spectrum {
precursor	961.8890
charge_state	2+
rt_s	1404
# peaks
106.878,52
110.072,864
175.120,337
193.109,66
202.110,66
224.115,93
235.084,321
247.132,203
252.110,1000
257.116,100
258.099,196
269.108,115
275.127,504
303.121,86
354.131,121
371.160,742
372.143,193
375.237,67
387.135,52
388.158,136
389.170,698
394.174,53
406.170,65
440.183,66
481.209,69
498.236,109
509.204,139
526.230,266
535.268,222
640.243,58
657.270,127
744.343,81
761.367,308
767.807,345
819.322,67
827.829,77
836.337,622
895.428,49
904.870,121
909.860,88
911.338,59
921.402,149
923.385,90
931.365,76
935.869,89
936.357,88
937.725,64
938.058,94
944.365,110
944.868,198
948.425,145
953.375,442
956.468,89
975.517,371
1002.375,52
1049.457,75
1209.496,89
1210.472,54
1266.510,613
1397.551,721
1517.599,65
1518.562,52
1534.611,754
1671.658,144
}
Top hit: NHHHMGC[Carbamidomethyl]QC[Carbamidomethyl]PEC[Carbamidomethyl]SLR - high, 99%
Modifications: carbamidomethylation on C7, carbamidomethylation on C9 and carbamidomethylation on C12
Calculated mass: 1921.7553 Da
Intensity explained: 80%
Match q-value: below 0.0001
Observed mass: 1921.763 Da
Peak annotations: 110.07 is imm. H, 175.12 is y1, 224.12 is a2, 235.08 is b2-NH3, 247.13 is internal-HH-CO, 252.11 is b2, 269.11 is internal-HM, 275.13 is internal-HH, 371.16 is b3-H2O, 372.14 is b3-NH3, 375.24 is y3, 387.14 is internal-C[Carbamidomethyl]PE, 389.17 is b3, 406.17 is internal-HHM, 498.24 is a4, 509.20 is b4-NH3, 526.23 is b4, 535.27 is y4, 640.24 is b5-NH3, 657.27 is b5, 744.34 is y6-NH3, 761.37 is y6, 767.81 is y12²⁺, 827.83 is y13-NH3²⁺, 836.34 is y13²⁺, 904.87 is y14²⁺, 921.40 is y7, 953.38 is p-NH3²⁺, 1002.38 is b8, 1049.46 is y8, 1209.50 is y9, 1266.51 is y10, 1397.55 is y11, 1517.60 is y12-NH3, 1534.61 is y12, 1671.66 is y13

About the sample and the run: Species sampled: Candida albicans. Recorded for this sample: material: isolated mitochondria; extract: FASP trypsin digest. Digest: trypsin. MS instrument: LTQ Orbitrap Elite | fragmentation: HCD.